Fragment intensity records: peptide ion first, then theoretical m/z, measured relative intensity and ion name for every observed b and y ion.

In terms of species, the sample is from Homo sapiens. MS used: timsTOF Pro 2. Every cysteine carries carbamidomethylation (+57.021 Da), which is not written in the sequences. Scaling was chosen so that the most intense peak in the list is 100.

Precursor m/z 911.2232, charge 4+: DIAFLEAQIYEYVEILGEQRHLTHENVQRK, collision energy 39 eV
> 1441.749 53 [y23^2]
> 1321.178 52 [y21^2]
> 1293.636 30 [b11]
> 1175.125 64 [y19^2]
> 1011.533 42 [y8]
> 1001.530 36 [b9]
> 922.996 56 [y15^2]
> 866.453 96 [y14^2]
> 773.426 16 [y6]
> 773.422 50 [y12^2]
> 760.388 28 [b7]
> 709.392 75 [y11^2]
> 689.350 61 [b6]
> 560.308 58 [b5]
> 506.270 54 [y8^2]
> 447.224 8 [b4]
> 431.272 57 [y3]
> 300.155 96 [b3]
> 229.118 100 [b2]

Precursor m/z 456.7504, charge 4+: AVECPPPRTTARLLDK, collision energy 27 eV
> 1267.748 7 [y11]
> 917.541 10 [y8]
> 839.441 2 [b15^2]
> 827.441 18 [y14^2]
> 816.494 13 [y7]
> 762.919 10 [y13^2]
> 682.904 100 [y12^2]
> 634.378 67 [y11^2]
> 585.851 7 [y10^2]
> 537.325 18 [y9^2]
> 488.308 15 [y4]

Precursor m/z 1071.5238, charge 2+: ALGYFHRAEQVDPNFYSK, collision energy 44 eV
> 1387.675 11 [b12]
> 1272.648 38 [b11]
> 969.468 72 [y8]
> 755.372 56 [y6]
> 544.277 100 [y4]

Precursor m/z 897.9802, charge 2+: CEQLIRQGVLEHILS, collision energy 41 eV
> 1326.683 49 [b11]
> 1084.557 44 [b9]
> 995.552 9 [y9]
> 800.408 87 [b6]
> 644.307 68 [b5]
> 598.320 92 [y5]
> 469.277 77 [y4]
> 290.081 100 [b2]

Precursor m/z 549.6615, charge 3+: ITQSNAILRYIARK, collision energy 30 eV
> 767.447 98 [y13^2]
> 750.936 22 [b13^2]
> 716.923 49 [y12^2]
> 652.893 100 [y11^2]
> 637.367 12 [b11^2]
> 615.310 32 [b6]
> 609.378 78 [y10^2]
> 552.356 34 [y9^2]
> 516.837 29 [y8^2]
> 460.295 41 [y7^2]

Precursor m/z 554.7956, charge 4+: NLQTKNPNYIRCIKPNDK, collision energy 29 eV
> 1342.723 7 [b11]
> 930.991 43 [y15^2]
> 880.467 43 [y14^2]
> 816.420 61 [y13^2]
> 808.422 52 [b13^2]
> 759.398 63 [y12^2]
> 710.872 63 [y11^2]
> 699.378 53 [b6]
> 653.850 61 [y10^2]
> 572.319 89 [y9^2]
> 515.777 50 [y8^2]
> 473.235 63 [y4]
> 457.241 100 [b4]
> 356.193 39 [b3]
> 262.140 53 [y2]
> 228.134 50 [b2]